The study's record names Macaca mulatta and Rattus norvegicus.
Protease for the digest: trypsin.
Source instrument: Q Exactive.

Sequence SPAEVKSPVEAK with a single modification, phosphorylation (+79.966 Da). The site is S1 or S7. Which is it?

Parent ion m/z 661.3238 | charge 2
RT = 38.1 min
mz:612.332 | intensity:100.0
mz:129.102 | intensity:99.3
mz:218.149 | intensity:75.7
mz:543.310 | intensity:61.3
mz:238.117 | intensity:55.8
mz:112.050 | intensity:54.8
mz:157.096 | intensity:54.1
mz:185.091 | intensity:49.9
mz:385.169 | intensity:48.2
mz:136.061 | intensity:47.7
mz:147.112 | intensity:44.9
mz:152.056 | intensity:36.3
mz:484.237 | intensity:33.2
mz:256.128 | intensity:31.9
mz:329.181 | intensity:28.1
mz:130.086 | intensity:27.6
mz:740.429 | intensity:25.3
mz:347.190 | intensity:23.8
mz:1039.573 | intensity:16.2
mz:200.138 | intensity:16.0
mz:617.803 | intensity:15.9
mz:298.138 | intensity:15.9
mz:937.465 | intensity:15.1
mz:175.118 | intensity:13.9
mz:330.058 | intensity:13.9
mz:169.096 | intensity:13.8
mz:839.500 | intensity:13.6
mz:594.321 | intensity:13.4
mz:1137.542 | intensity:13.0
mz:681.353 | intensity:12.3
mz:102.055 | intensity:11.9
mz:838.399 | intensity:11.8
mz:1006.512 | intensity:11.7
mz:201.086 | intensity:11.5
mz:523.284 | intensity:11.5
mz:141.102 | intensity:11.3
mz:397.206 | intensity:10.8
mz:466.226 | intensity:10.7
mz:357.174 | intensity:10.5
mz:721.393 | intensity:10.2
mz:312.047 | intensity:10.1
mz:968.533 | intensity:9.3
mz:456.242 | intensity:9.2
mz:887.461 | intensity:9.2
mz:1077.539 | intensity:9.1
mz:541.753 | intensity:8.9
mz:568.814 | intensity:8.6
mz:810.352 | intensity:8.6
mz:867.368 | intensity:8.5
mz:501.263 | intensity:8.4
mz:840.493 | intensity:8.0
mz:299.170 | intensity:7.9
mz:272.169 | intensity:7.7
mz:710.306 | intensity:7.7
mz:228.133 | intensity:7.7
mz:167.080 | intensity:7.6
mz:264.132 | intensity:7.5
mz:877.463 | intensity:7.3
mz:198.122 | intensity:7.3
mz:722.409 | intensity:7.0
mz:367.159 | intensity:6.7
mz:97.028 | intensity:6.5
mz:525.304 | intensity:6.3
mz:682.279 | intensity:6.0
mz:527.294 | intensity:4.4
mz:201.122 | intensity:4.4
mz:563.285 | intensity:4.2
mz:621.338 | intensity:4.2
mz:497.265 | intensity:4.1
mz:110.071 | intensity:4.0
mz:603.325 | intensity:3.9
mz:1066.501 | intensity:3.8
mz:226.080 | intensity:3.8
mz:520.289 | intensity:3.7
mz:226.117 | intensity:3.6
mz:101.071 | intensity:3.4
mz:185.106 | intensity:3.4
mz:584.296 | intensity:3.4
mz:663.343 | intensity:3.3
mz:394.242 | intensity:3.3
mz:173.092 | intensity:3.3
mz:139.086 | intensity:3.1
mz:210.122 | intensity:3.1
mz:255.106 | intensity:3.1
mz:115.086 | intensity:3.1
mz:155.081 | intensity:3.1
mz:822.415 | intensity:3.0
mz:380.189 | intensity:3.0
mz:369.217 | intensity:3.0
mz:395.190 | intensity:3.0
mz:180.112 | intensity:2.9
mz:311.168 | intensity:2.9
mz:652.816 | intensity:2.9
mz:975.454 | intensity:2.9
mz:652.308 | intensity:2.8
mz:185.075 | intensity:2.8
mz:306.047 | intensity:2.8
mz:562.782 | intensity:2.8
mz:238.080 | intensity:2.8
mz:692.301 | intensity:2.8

S7 bears the modification, and the peptide is SPAEVKS(ph)PVEAK. Agreement with b2+ at 185.091, b4+ at 385.169 and b5+ at 484.237 is found for S7 but not for S1.

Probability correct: 0.99
Assigned peaks: 102.06 imm. E | 129.10 y1-H2O+ | 130.09 y1-NH3+ | 141.10 int PA-CO | 147.11 y1+ | 157.10 a2+ | 167.08 b2-H2O+ | 169.10 int PA | 173.09 int AE-CO | 185.09 b2+ | 200.14 y2-H2O+ | 201.09 int AE | 201.12 y2-NH3+ | 218.15 y2+ | 228.13 a3+ | 238.12 b3-H2O+ | 256.13 b3+ | 298.14 int PAE | 329.18 y3-H2O+ | 347.19 y3+ | 357.17 a4+ | 367.16 b4-H2O+ | 385.17 b4+ | 397.21 int PAEV | 456.24 a5+ | 466.23 b5-H2O+ | 484.24 b5+ | 520.29 y10-H3PO4++ | 525.30 y5-H2O+ | 543.31 y5+ | 568.81 y11-H3PO4++ | 594.32 b6-H2O+ | 612.33 b6+ | 617.80 y11++ | 652.31 p-H2O++ | 652.82 p-H2O++ isotope | 681.35 b7-H3PO4+ | 692.30 y6-H2O+ | 710.31 y6+ | 740.43 y7-H3PO4+ | 838.40 y7+ | 839.50 y8-H3PO4+ | 937.47 y8+ | 968.53 y9-H3PO4+ | 975.45 b9+ | 1006.51 b10-H3PO4+ | 1039.57 y10-H3PO4+ | 1137.54 y10+